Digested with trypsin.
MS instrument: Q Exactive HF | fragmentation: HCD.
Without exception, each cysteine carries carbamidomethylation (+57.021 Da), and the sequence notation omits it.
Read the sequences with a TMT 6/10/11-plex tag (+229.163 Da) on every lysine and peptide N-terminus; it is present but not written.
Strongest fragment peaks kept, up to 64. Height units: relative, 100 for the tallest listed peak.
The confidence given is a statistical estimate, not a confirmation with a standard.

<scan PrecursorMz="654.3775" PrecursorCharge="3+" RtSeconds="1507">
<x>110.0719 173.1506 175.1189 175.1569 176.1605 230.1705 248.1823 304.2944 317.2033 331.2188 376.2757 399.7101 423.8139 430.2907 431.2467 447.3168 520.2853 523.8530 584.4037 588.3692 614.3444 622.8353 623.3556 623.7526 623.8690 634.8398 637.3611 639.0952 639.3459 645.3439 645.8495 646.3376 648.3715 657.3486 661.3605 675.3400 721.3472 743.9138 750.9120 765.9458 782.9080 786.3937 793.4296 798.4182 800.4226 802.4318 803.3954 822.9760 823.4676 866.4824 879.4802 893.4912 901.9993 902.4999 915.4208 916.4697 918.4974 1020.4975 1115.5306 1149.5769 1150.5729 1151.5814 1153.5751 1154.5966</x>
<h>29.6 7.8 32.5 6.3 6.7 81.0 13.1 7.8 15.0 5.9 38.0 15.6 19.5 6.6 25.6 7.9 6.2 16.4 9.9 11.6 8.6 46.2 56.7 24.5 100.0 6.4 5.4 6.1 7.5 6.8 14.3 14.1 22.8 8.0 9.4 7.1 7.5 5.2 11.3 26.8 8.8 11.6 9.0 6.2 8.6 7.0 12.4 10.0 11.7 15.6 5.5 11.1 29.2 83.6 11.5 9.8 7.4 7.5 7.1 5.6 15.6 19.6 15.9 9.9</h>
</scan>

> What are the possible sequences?
SNPEEEAELKK
Probability: 99%

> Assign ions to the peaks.
tag ion at 230.1705, y1 at 376.2757, y9(2+) at 765.9458, b2 at 431.2467, precursor-18(3+) at 648.3715, y3(2+) at 423.8139, y5(2+) at 523.8530, b1 at 317.2033, y6(2+) at 588.3692, b5 at 786.3937, b6 at 915.4208, y10(2+) at 822.9760, b10(2+) at 793.4296, b4 at 657.3486

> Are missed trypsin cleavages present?
The missed-cleavage count is 1, with no cut after K10.

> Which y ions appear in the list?
y1, y3, y5, y6, y9 and y10.